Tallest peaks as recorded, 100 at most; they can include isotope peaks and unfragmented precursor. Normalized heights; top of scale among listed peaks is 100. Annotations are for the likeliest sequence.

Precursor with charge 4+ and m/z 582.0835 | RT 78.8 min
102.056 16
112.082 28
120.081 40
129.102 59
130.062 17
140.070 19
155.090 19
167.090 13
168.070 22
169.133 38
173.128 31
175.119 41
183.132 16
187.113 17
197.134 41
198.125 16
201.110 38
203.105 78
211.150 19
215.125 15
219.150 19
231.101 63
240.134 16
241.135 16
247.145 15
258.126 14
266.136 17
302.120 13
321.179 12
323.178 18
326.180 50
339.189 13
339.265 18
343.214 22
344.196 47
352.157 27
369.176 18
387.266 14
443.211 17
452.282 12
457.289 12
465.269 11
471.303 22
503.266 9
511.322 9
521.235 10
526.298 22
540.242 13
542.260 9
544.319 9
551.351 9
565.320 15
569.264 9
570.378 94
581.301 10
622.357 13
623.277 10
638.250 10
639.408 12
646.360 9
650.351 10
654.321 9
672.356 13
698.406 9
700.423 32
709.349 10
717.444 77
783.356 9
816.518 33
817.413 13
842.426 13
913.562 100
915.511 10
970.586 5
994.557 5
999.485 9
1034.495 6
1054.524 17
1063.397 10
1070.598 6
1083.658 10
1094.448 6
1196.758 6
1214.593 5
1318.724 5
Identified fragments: 175.12 y1 +R | 343.21 y3 +PA | 471.30 y4 +K | 570.38 y5 +V | 717.44 y6 +F | 816.52 y7 +V | 913.56 y8 +P | 457.29 y8++ | 1083.66 y10 +GL | 1196.76 y11 +L | 231.10 b2 +TE | 650.35 b12++ | 326.18 y3-NH3 | 700.42 y6-NH3 | 443.21 b8-NH3++ | 999.49 b9-NH3 | 203.11 a2 | 219.15 int VF-CO | 247.15 int VF | 102.06 immonium E | 120.08 immonium F
First choice: TELTEAEKNLLGLPVFVKPAR
ID confidence: 0.99
Elemental formula: C106H177N27O31
Theoretical neutral mass: 2324.3104 Da
Precursor error: -2.4 ppm
Bond coverage: 11 of 20
Protein's organism: Corynebacterium glutamicum
Stretches of unproven order: T1-E2, L3-L10, P19-A20

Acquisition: The sample is from Corynebacterium glutamicum ATCC 13032. The sample: strain: ATCC 13032; genotype: wild type; material: cells; medium: glucose minimal medium; time: late exponential phase; treatment: regular iron; dose: 36 µM iron. Digestion: trypsin. The spectra were recorded on TripleTOF 6600.